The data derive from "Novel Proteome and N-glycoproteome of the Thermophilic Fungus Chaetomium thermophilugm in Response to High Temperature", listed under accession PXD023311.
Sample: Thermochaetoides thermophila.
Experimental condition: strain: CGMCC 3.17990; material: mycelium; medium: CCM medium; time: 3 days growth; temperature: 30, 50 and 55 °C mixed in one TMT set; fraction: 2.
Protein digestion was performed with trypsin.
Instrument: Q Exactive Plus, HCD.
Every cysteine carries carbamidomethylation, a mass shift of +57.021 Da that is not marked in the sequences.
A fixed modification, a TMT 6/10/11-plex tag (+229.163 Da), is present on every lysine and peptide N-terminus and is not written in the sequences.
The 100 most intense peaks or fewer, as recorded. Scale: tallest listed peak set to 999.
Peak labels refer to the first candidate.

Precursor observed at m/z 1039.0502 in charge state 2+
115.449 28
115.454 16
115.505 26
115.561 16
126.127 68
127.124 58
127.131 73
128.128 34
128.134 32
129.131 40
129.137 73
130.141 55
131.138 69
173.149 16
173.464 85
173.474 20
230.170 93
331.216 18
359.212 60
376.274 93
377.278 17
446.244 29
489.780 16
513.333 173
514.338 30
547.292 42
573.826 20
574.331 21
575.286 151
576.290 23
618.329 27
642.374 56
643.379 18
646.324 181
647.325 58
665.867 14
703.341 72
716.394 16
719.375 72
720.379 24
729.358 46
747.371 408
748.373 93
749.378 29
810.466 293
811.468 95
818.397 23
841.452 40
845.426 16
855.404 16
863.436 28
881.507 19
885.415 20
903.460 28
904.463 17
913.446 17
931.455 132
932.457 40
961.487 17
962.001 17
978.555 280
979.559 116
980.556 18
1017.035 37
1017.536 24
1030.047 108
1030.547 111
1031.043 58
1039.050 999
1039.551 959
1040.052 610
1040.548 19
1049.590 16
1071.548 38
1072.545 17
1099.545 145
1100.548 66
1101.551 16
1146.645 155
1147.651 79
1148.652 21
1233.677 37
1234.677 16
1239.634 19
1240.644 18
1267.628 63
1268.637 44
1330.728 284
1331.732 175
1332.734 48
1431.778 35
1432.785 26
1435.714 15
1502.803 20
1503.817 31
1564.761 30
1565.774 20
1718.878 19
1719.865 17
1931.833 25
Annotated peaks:
1039.05: parent²⁺
1039.55: parent²⁺ isotope
1040.05: parent²⁺ 2nd isotope
747.37: b5
810.47: y5
1330.73: y11
978.56: y7
646.32: b4
1331.73: y11 isotope
513.33: y2
1146.65: y9
575.29: b3
1099.55: b9
931.46: b7
979.56: y7 isotope
1030.55: parent-H2O²⁺ isotope
1030.05: parent-H2O²⁺
811.47: y5 isotope
376.27: y1
748.37: b5 isotope
230.17: cleaved tag
1147.65: y9 isotope
127.13: reporter ion
129.14: reporter ion
719.38: a5
131.14: reporter ion
126.13: reporter ion
1100.55: b9 isotope
1267.63: b11
359.21: b1
647.33: b4 isotope
127.12: reporter ion
1031.04: parent-H2O²⁺ 2nd isotope
642.37: y3
130.14: reporter ion
1332.73: y11 2nd isotope
729.36: b5-H2O
1268.64: b11 isotope
547.29: a3
129.13: reporter ion
932.46: b7 isotope
1071.55: a9
1233.68: y10
1431.78: y12
128.13: reporter ion
128.13: reporter ion
1503.82: y13 isotope
514.34: y2 isotope
1564.76: b14
749.38: b5 2nd isotope
446.24: b2
903.46: a7
618.33: a4
1432.79: y12 isotope
720.38: a5 isotope
576.29: b3 isotope
1148.65: y9 2nd isotope
574.33: y9²⁺ isotope
1565.77: b14 isotope
1502.80: y13
573.83: y9²⁺
1718.88: y15
1239.63: a11
881.51: y6
1040.55: parent²⁺ 3rd isotope
1240.64: a11 isotope
980.56: y7 2nd isotope
331.22: a1
643.38: y3 isotope
913.45: b7-H2O
377.28: y1 isotope
904.46: a7 isotope
1072.55: a9 isotope
1101.55: b9 2nd isotope
1049.59: y8
716.39: y12²⁺
1234.68: y10 isotope
1435.71: b13
665.87: y11²⁺
Candidates, best first:
  ESEATPSPAPAPAEHK 0.99
PTMs: only the fixed ones
Monoisotopic mass: 2076.0893 Da
Mass error: -1.7 ppm
Explained intensity: 93%
Bonds covered: 14 of 15
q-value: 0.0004
From protein: Translation initiation factor 4B-like protein (CTHT_0026950, G0S6U9)
Position in protein: 410-425
Observed mass: 2076.086 Da